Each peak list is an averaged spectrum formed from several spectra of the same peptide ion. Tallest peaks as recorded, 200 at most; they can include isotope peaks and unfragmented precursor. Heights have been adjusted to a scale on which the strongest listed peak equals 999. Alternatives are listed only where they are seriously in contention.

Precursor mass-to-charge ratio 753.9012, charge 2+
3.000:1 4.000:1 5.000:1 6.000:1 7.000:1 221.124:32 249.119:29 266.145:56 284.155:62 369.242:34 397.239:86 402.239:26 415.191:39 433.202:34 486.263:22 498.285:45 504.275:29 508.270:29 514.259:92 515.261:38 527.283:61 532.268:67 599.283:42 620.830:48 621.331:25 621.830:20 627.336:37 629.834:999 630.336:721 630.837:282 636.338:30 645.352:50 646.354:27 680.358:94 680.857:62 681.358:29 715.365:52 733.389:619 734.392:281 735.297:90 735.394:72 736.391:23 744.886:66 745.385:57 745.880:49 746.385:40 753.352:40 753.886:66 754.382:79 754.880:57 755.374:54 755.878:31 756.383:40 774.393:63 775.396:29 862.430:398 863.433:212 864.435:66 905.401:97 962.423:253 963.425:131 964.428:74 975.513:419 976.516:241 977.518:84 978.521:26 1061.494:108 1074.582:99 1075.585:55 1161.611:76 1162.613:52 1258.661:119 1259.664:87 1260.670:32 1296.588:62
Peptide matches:
#1 FTPSVIEPSFGIGR, 99%
Mods: none | Elemental formula: C70H107N17O20 | Calculated mass: 1505.7878 Da | Matched intensity: 84% | Order not shown by the fragments: S9-F10, G11-R14
Fragment ions: 629.834: y12 2+; 630.336: y12 2+ isotope; 733.389: y7; 975.513: y9; 862.430: y8; 630.837: y12 2+ 2nd isotope; 734.392: y7 isotope; 976.516: y9 isotope; 863.433: y8 isotope; 1258.661: y12; 1074.582: y10; 680.358: y13 2+; 514.259: b5-H2O; 1259.664: y12 isotope; 397.239: PSVI internal; 977.518: y9 2nd isotope; 754.382: parent 2+ isotope; 1161.611: y11; 735.394: y7 2nd isotope; 532.268: b5; 744.886: parent-H2O 2+; 753.886: parent 2+; 864.435: y8 2nd isotope; 774.393: b7; 680.857: y13 2+ isotope; 284.155: PSV internal; 745.385: parent-H2O 2+ isotope; 754.880: parent 2+ 2nd isotope; 266.145: PSV-H2O internal; 1075.585: y10 isotope; 755.374: parent 2+ 3rd isotope; 1162.613: y11 isotope; 645.352: b6; 745.880: parent-H2O 2+ 2nd isotope; 620.830: y12-H2O 2+; 746.385: parent-H2O 2+ 3rd isotope; 415.191: b4-H2O; 515.261: b5-H2O isotope; 627.336: b6-H2O; 433.202: b4; 221.124: a2; 1260.670: y12 2nd isotope; 636.338: y6; 249.119: b2; 681.358: y13 2+ 2nd isotope; 775.396: b7 isotope; 504.275: a5; 646.354: b6 isotope; 402.239: y4; 978.521: y9 3rd isotope; 621.331: y12-H2O 2+ isotope; 736.391: y7 3rd isotope; 621.830: y12-H2O 2+ 2nd isotope

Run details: The sample originates from Zea mays. Fragmentation | CID.